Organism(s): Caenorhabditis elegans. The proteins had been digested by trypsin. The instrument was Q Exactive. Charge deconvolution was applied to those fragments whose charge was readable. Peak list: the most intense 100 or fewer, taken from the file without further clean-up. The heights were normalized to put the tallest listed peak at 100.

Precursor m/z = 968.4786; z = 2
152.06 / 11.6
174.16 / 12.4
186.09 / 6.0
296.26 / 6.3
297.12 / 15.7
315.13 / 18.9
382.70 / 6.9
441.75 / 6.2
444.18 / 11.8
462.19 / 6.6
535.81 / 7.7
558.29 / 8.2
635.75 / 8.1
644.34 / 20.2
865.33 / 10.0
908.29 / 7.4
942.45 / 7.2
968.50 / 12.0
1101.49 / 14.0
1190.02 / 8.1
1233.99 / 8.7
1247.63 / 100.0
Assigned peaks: 186.09 [int. GQ], 297.12 [b3-H2O], 315.13 [b3], 444.18 [b4-H2O], 462.19 [b4], 558.29 [y4], 1247.63 [y10]
Possible sequences:
1) EGQFVQPQTVYTYTFK - good
Modified residues: none
Chemical formula: C91H130N20O27
Theoretical neutral mass: 1934.9414 Da
Share of listed intensity explained: 53%
Bonds covered: 4 of 15
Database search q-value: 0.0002
Measured neutral mass: 1934.943 Da